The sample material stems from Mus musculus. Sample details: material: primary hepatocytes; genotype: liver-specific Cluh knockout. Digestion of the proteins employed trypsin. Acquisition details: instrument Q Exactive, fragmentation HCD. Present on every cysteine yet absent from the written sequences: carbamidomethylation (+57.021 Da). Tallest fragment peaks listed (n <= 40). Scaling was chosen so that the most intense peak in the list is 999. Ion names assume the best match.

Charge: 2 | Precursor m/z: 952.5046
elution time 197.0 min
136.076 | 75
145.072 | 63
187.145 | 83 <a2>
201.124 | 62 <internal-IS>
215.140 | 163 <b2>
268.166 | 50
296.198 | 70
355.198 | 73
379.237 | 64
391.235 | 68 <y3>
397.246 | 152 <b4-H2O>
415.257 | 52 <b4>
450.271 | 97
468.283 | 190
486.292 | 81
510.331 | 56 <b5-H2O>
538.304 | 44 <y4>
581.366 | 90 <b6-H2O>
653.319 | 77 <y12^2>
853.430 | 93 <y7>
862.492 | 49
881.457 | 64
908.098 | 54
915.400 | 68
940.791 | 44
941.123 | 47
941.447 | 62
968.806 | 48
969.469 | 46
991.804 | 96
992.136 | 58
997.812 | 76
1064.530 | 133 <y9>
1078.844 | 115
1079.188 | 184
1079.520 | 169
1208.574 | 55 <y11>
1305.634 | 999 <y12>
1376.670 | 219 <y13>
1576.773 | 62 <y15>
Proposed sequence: TLISLAPGSPNPSMFPFK
Match confidence: 99%
Modified residues: none
Cleavages seen: 10 of 17
Protein: Kynurenine/alpha-aminoadipate aminotransferase, mitochondrial (Aadat, Q9WVM8)
Residues: 32-49
Protein's organism: Mus musculus
Measured neutral mass: 1902.995 Da